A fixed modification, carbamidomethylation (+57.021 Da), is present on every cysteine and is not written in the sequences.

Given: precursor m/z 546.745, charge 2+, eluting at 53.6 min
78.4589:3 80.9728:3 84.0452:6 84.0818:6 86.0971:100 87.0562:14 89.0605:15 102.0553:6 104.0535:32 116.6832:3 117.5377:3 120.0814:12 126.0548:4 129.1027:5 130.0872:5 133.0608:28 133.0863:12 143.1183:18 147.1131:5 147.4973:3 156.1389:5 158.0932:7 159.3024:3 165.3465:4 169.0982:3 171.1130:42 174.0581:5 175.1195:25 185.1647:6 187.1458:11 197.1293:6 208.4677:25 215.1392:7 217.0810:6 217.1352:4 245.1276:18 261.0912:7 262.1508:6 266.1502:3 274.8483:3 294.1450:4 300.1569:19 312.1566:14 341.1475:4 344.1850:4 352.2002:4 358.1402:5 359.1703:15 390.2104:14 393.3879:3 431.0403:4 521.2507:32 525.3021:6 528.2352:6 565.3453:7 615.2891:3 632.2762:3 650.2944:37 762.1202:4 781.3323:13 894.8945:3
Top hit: [Gln->pyro-Glu]-QSLMEMQSR (prob. 99%)
Mods: cyclisation to pyroglutamate on the N-terminus
Intensity explained: 47%
Backbone bonds with an ion: 6 of 8
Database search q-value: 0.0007
Organism: Felis catus
Neutral mass: 1091.475 Da
Residues the ladder does not order: Q1-L3
Peak labels:
78.4589 3 ?
80.9728 3 ?
84.0452 6 a1+
84.0818 6 ?
86.0971 100 Imm-L/I
87.0562 14 ?
89.0605 15 ?
102.0553 6 Imm-E
104.0535 32 Imm-M
116.6832 3 ?
117.5377 3 ?
120.0814 12 ?
126.0548 4 ?
129.1027 5 ?
130.0872 5 ?
133.0608 28 ?
133.0863 12 ?
143.1183 18 ?
147.1131 5 ?
147.4973 3 ?
156.1389 5 ?
158.0932 7 y1-NH3+
159.3024 3 ?
165.3465 4 ?
169.0982 3 ?
171.1130 42 ?
174.0581 5 ?
175.1195 25 y1+
185.1647 6 ?
187.1458 11 ?
197.1293 6 ?
208.4677 25 ?
215.1392 7 ?
217.0810 6 ?
217.1352 4 ?
245.1276 18 y2-NH3+
261.0912 7 int(ME)
262.1508 6 y2+
266.1502 3 ?
274.8483 3 ?
294.1450 4 b3-H2O+
300.1569 19 ?
312.1566 14 b3+
341.1475 4 ?
344.1850 4 ?
352.2002 4 ?
358.1402 5 ?
359.1703 15 ?
390.2104 14 y3+
393.3879 3 ?
431.0403 4 ?
521.2507 32 y4+
525.3021 6 ?
528.2352 6 ?
565.3453 7 ?
615.2891 3 ?
632.2762 3 ?
650.2944 37 y5+
762.1202 4 ?
781.3323 13 y6+
894.8945 3 ?

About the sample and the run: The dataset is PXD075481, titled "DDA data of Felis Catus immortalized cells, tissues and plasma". Species sampled: Felis catus. Conditions of this sample: material: brain tissue; health: healthy. The peptides come from proteins digested with trypsin. Instrument and fragmentation method: Q Exactive HF, HCD.